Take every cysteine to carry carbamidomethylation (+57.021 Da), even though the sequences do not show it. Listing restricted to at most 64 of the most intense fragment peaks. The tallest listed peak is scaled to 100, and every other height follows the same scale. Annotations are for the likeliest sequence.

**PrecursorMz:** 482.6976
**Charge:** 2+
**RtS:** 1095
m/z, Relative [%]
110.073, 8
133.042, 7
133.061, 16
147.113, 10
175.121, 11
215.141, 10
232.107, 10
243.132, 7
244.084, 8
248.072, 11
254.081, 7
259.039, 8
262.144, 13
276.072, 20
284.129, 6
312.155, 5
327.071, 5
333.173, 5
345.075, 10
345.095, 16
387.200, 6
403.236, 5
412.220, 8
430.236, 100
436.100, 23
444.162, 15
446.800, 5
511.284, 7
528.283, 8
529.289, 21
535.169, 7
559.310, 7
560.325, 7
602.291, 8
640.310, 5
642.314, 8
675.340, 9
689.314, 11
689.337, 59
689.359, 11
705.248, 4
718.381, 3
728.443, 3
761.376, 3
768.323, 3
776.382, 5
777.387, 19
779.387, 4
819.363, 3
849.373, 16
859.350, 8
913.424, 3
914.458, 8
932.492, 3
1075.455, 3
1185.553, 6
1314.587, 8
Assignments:
m/z 147.11: y1
m/z 262.14: y2
m/z 333.17: y3
m/z 430.24: y4
m/z 529.29: y5
m/z 689.34: y6
m/z 849.37: y7
m/z 276.07: b2
m/z 436.10: b3
m/z 535.17: b4
m/z 412.22: y4-H2O
m/z 511.28: y5-H2O
m/z 248.07: a2
m/z 284.13: internal-PAD
Leading candidate: DCCVPADK
Confidence in the match: near certain
Other candidates: none in contention
Elemental formula: C37H61N11O15S2
Calculated mass: 963.3790 Da
Precursor mass error: +1.7 ppm
Share of listed intensity explained: 49%
Protein match: Beta-defensin 126 (DEFB126, A4H244)
Location: 57-64
Protein's organism: Pongo pygmaeus
Neutral mass: 963.381 Da
Order taken from the database: none

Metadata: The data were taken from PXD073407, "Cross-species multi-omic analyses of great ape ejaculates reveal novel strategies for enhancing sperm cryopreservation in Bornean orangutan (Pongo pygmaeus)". Species in the dataset: Pan troglodytes and Pongo pygmaeus. The sample: material: sperm cells. Proteolysis: trypsin. For these measurements the instrument was Orbitrap Fusion.